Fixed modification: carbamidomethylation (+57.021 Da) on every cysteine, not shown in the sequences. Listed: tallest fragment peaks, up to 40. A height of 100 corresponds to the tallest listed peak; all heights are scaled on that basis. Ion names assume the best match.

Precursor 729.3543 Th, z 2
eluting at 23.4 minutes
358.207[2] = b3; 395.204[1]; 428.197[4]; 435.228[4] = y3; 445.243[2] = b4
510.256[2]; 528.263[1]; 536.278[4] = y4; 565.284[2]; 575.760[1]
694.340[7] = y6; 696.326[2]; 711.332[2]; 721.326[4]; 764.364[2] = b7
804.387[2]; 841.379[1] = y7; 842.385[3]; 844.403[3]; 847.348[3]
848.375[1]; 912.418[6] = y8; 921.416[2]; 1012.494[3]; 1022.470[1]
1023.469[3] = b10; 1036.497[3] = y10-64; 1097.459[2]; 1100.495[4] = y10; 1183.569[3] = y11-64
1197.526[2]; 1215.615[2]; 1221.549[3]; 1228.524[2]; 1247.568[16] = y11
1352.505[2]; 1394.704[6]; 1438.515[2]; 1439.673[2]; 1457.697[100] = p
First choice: PIFSTAM(+15.99)SATPYR (0.99)
Mods: oxidation on M7
Molecular formula: C65H100N16O20S
Cleavages seen: 8 of 12
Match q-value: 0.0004
Precursor neutral mass: 1456.694 Da
Order not shown by the fragments: P1-I2, S8-A9, P11-R13

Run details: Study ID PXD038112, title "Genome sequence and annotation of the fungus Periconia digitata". Sample species: Periconia digitata. Sample conditions: strain: Y3 (CNCM I-4278); material: mycelium. Proteins were subjected to digestion with trypsin. MS/MS acquired on timsTOF Pro.